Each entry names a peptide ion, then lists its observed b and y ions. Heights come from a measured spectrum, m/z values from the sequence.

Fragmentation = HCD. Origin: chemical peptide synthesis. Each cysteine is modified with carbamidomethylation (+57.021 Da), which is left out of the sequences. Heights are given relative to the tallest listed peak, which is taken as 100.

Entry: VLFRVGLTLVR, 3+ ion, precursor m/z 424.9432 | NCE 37
175.119 73 y1
213.160 12 b2
274.187 16 y2
387.271 16 y3
457.301 10 y8(2+)
488.319 20 y4
516.329 6 b4
530.835 100 y9(2+)
587.377 82 y10(2+)
601.403 7 y5
658.425 41 y6
672.419 7 b6
757.493 48 y7
886.551 8 b8
999.635 4 b9

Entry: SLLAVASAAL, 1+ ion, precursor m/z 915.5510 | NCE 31
132.102 18 y1
201.123 46 b2
314.207 79 b3
385.245 100 b4
484.313 49 b5
555.350 19 b6
642.382 20 b7

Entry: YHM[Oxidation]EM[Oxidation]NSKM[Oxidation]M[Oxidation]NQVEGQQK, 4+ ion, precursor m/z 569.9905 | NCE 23
147.113 2 y1
275.171 2 y2
295.151 3 y5(2+)
301.130 3 b2
344.685 4 y6(2+)
362.625 5 b5(2+)
408.714 2 y7(2+)
419.647 3 b6(2+)
460.251 21 y4
463.163 6 b7(2+)
487.847 27 b11(3+)
527.210 3 b8(2+)
530.533 74 b12(3+)
563.556 17 b13(3+)
577.208 2 b4
589.294 100 y5
600.728 2 b9(2+)
606.570 3 b14(3+)
674.245 7 b10(2+)
676.818 3 y11(2+)
688.362 47 y6
720.334 3 y12(2+)
724.243 2 b5
731.267 13 b11(2+)
777.356 2 y13(2+)
795.296 34 b12(2+)
816.421 2 y7
844.830 7 b13(2+)

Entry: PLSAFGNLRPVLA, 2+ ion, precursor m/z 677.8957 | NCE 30
203.139 5 y2
211.144 47 b2
298.176 30 b3
369.213 18 b4
399.260 9 y4
478.769 4 b9(2+)
516.282 8 b5
527.296 3 b10(2+)
555.361 9 y5
576.830 10 b11(2+)
629.369 1 y12(2+)
633.372 9 b12(2+)
668.445 7 y6
782.488 9 y7
800.430 1 b8
839.510 52 y8
956.531 9 b9
986.578 45 y9
1057.615 24 y10
1144.647 100 y11
1152.652 2 b11
1257.731 16 y12

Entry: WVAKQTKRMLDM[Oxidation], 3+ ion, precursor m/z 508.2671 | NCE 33
166.053 51 y1
281.080 14 y2
286.155 9 b2
394.164 2 y3
519.757 9 y8(2+)
583.805 16 y9(2+)
613.346 5 b5
619.323 100 y10(2+)
621.861 5 b10(2+)
668.857 58 y11(2+)
679.374 19 b11(2+)
681.306 7 y5
809.401 2 y6
910.448 9 y7
1038.507 9 y8

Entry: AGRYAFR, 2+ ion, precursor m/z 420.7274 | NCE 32
129.066 22 b2
175.119 90 y1
260.137 3 b5(2+)
285.167 30 b3
322.187 14 y2
356.698 7 y5(2+)
385.209 7 y6(2+)
393.224 42 y3
448.230 12 b4
519.267 54 b5
556.288 100 y4
666.336 44 b6

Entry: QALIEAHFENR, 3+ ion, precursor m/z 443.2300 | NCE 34
175.119 14 y1
200.103 4 b2
289.162 30 y2
313.187 2 b3
351.670 67 y5(2+)
387.188 27 y6(2+)
418.204 33 y3
451.709 23 y7(2+)
508.251 26 y8(2+)
564.793 10 y9(2+)
565.273 100 y4
600.312 2 y10(2+)
702.332 18 y5
773.369 16 y6
902.411 19 y7
1015.496 3 y8

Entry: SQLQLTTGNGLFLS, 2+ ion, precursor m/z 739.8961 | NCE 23
106.050 20 y1
216.098 40 b2
219.134 80 y2
329.182 40 b3
366.202 40 y3
457.241 70 b4
570.325 100 b5
671.372 50 b6
707.372 40 y7
772.420 20 b7
808.420 60 y8
909.468 90 y9
1000.506 30 b10
1022.552 40 y10
1113.590 80 b11
1260.658 90 b12

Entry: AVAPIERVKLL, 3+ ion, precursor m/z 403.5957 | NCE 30
132.102 12 y1
171.113 45 b2
242.150 5 b3
245.186 21 y2
373.281 4 y3
435.792 6 y7(2+)
484.319 100 y8(2+)
519.837 48 y9(2+)
569.371 1 y10(2+)
628.450 5 y5
757.493 27 y6
870.577 30 y7
967.630 12 y8

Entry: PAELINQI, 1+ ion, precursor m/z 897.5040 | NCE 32
169.097 9 b2
260.160 5 y2
298.140 51 b3
374.203 8 y3
411.224 100 b4
487.287 2 y4
524.308 25 b5
638.351 18 b6
766.409 15 b7

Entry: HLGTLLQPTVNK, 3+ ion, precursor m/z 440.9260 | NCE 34
147.113 10 y1
251.150 39 b2
261.156 46 y2
279.666 20 y5(2+)
308.172 5 b3
318.197 1 b6(2+)
360.224 21 y3
409.219 32 b4
461.272 18 y4
522.303 100 b5
558.325 96 y5
635.388 41 b6
686.383 2 y6
763.446 2 b7

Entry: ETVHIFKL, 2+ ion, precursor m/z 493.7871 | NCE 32
132.102 63 y1
231.098 22 b2
260.197 41 y2
329.208 33 y5(2+)
378.742 19 y6(2+)
407.265 29 y3
428.240 35 b7(2+)
429.266 100 y7(2+)
467.225 54 b4
520.349 20 y4
580.309 43 b5
657.408 36 y5
727.377 30 b6
756.477 12 y6
855.472 15 b7
857.524 72 y7

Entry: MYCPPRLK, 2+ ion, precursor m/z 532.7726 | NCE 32
147.113 55 y1
260.197 4 y2
295.111 20 b2
305.705 9 y5(2+)
385.721 24 y6(2+)
416.298 5 y3
455.142 14 b3
513.351 12 y4
610.404 100 y5
770.434 48 y6
933.497 13 y7

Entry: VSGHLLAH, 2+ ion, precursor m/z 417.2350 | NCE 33
156.077 100 y1
187.108 4 b2
227.114 19 y2
295.674 22 y5(2+)
324.185 14 y6(2+)
340.198 15 y3
367.701 33 y7(2+)
381.188 6 b4
453.282 19 y4
494.272 7 b5
590.341 6 y5
607.356 3 b6
647.362 5 y6
734.394 11 y7